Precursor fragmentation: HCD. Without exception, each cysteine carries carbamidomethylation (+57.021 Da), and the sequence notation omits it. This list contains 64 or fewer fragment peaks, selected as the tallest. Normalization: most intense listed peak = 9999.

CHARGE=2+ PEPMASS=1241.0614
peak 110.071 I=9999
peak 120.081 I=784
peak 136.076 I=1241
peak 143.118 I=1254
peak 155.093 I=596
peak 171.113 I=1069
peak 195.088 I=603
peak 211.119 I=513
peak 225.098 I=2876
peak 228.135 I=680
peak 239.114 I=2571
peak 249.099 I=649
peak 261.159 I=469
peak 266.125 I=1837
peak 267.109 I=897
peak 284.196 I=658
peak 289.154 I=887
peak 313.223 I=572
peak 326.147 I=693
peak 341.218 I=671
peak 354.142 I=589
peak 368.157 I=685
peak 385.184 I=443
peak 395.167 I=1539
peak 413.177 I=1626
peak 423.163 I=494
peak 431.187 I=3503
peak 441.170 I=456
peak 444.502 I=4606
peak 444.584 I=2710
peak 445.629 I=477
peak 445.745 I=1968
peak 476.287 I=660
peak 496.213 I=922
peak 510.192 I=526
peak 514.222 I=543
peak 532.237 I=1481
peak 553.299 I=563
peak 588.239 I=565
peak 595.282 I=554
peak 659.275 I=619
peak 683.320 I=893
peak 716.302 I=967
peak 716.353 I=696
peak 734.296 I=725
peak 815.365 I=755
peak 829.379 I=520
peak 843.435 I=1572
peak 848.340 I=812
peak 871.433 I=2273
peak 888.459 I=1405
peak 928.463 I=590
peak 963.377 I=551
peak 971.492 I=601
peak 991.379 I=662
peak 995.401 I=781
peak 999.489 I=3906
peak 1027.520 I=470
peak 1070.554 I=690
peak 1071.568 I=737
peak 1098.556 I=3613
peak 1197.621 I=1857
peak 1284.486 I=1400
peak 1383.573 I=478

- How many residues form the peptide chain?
  It has 23 residues.

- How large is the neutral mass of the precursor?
  With 1.00728 as the proton mass, (m/z − 1.00728) × 2 = 2480.108 Da.

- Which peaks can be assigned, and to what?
  431.19 y4 | 532.24 y5 | 734.30 y7 | 848.34 y8 | 995.40 y9 | 1284.49 y12 | 1383.57 y13 | 171.11 b2 | 284.20 b3 | 341.22 b4 | 871.43 b8 | 999.49 b9 | 1098.56 b10 | 1197.62 b11 | 413.18 y4-H2O | 514.22 y5-H2O | 716.35 b7-H2O | 143.12 a2 | 313.22 a4 | 843.44 a8 | 971.49 a9 | 211.12 int(TH-CO) | 225.10 int(HS) | 228.14 int(QV) | 239.11 int(TH) | 249.10 int(EH-H2O) | 266.13 int(HQ) | 267.11 int(EH) | 326.15 int(THS) | 354.14 int(DTH) | 368.16 int(TEH) | 395.17 int(EHQ) | 441.17 int(SDTH) | 496.21 int(TEHQ) | 110.07 imm(H) | 120.08 imm(F) | 136.08 imm(Y)

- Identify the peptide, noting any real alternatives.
  - GILGYTEHQVVSSDFNSDTHSST - 0.99

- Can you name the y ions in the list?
  y4, y5, y7, y8, y9, y12 and y13.

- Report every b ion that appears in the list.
  b2, b3, b4, b8, b9, b10 and b11.

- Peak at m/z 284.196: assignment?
  For m/z 284.196, the assignment is b3: the first 3 residues (GIL), charge 1+.

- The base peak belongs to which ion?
  mz=110.071; ion=imm(H); description=the immonium ion of histidine